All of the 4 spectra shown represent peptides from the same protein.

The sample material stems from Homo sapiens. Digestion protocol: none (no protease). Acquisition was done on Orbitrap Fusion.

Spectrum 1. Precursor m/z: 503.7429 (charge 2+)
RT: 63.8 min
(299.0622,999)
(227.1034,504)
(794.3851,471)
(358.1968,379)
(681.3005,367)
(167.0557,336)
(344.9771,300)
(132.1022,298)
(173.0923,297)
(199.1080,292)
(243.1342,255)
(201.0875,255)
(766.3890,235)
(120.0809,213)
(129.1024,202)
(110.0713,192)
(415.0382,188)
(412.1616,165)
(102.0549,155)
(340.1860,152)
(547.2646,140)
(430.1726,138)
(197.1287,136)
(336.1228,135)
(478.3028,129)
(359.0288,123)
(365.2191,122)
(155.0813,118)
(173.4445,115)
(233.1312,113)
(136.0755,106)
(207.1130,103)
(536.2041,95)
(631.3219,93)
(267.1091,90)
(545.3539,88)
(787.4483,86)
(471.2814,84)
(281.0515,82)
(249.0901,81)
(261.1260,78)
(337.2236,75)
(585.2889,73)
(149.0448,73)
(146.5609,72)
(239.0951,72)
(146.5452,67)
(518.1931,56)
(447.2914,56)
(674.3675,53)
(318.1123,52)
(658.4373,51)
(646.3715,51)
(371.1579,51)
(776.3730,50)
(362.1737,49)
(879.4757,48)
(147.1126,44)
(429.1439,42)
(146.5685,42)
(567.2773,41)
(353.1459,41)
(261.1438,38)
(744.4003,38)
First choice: AESTM(ox)LPEI (99%)
Matched peaks:
102.0549 immonium E
132.1022 y1
173.0923 a2
201.0875 b2
243.1342 y2-18
261.1438 y2
318.1123 internal STM(ox)-18
336.1228 internal STM(ox)
340.1860 y3-18
358.1968 y3
362.1737 internal TM(ox)L
371.1579 b4-18
471.2814 y4
518.1931 b5-18
536.2041 b5
585.2889 b6-64

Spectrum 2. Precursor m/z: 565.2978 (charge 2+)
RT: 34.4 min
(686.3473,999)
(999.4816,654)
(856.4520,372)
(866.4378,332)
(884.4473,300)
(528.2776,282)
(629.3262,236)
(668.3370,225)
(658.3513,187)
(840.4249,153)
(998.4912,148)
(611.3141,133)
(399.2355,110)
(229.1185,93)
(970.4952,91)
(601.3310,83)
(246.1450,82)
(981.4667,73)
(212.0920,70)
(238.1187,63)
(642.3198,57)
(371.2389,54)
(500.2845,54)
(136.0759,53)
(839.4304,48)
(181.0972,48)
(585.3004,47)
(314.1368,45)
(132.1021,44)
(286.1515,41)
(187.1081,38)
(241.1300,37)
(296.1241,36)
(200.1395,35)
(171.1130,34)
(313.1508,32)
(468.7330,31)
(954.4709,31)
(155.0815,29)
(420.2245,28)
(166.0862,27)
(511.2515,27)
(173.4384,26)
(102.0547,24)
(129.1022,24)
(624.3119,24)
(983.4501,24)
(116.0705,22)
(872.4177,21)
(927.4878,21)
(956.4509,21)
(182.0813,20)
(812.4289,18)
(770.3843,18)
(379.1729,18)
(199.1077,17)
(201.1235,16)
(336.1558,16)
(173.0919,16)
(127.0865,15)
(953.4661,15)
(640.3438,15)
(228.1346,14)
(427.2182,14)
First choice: REIETGPTNI (99%)
Matched peaks:
102.0547 immonium E
127.0865 internal GP-28
132.1021 y1
155.0815 internal GP
171.1130 internal PT-28
181.0972 internal PT-18
199.1077 internal PT
228.1346 y2-18
229.1185 y2-17
246.1450 y2
286.1515 b2
313.1508 internal PTN
371.2389 a3
399.2355 b3
427.2182 y4-17
500.2845 a4
511.2515 b4-17
528.2776 b4
601.3310 a5
611.3141 b5-18
629.3262 b5
658.3513 a6
668.3370 b6-18
686.3473 b6
856.4520 a8
866.4378 b8-18
884.4473 b8
956.4509 y9-17
970.4952 a9
981.4667 b9-17
998.4912 b9

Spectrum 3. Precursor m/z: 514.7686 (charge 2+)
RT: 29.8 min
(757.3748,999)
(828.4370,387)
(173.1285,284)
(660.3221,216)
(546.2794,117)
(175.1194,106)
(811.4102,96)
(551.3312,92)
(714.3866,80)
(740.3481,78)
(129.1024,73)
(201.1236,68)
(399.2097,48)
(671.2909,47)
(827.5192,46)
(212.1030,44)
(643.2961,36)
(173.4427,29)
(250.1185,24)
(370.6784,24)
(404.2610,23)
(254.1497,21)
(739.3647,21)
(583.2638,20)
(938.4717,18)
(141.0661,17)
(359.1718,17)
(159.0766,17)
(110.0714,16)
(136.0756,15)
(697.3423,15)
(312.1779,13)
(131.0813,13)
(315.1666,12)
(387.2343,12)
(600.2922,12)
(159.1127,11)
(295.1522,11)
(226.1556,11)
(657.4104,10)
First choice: GTIPNFSHR (99%)
Matched peaks:
110.0714 immonium H
131.0813 a2
141.0661 b2-18
159.0766 b2
175.1194 y1
212.1030 internal PN
254.1497 b3-18
295.1522 y2-17
312.1779 y2
359.1718 internal PNF
370.6784 y6-17^2
399.2097 y3
546.2794 y4
583.2638 internal PNFSH
643.2961 y5-17
660.3221 y5
739.3647 y6-18
740.3481 y6-17
757.3748 y6

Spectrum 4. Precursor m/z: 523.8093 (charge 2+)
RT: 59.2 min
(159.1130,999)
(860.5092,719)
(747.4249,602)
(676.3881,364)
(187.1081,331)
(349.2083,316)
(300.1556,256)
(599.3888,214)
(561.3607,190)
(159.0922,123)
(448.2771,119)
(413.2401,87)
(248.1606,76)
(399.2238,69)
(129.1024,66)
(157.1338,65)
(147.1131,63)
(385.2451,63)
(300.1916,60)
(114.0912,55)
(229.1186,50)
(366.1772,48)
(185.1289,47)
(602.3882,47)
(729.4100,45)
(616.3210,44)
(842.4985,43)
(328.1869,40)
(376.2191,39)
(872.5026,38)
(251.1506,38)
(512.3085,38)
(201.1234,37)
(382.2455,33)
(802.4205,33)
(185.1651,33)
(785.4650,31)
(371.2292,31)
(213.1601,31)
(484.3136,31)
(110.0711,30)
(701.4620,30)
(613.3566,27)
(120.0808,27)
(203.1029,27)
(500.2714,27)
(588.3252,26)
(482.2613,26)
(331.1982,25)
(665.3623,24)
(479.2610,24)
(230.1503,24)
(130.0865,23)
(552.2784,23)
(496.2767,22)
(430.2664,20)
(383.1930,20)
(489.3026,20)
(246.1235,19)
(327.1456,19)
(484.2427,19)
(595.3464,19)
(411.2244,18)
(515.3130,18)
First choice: SVLADLVTTK (99%)
Matched peaks:
129.1024 y1-18
130.0865 y1-17
147.1131 y1
157.1338 internal LA-28
159.1130 a2
185.1289 internal LA
185.1651 internal VL-28
187.1081 b2
201.1234 internal VT
203.1029 internal TT
213.1601 internal VL
229.1186 internal DL
230.1503 y2-18
248.1606 y2
300.1556 internal LAD
300.1916 b3
328.1869 internal DLV
331.1982 y3-18
349.2083 y3
371.2292 b4
399.2238 internal VLAD
413.2401 internal LADL
430.2664 y4-18
448.2771 y4
561.3607 y5
676.3881 y6
729.4100 y7-18
747.4249 y7
842.4985 y8-18
860.5092 y8

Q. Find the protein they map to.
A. Mucin-16 (MUC16, Q8WXI7).